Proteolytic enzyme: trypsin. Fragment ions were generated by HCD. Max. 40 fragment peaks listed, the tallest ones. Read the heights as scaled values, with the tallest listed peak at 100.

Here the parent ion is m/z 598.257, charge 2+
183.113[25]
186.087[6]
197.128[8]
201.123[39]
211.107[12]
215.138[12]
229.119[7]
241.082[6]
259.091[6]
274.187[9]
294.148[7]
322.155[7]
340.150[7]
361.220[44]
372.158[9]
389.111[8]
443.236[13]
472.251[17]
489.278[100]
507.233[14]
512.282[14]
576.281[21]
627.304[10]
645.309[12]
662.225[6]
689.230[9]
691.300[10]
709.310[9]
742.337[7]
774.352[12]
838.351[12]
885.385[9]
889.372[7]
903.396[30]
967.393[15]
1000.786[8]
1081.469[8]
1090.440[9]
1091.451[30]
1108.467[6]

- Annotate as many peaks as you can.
  322.155 → y2
507.233 → y4
709.310 → y5
838.351 → y6
967.393 → y7
229.119 → b2
443.236 → y4-64
645.309 → y5-64
774.352 → y6-64
903.396 → y7-64
211.107 → b2-18
340.150 → b3-18
201.123 → a2

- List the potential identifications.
  EVEEW(ox)NAM(ox)R (fairly high)

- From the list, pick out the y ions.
  y2, y4, y5, y6 and y7.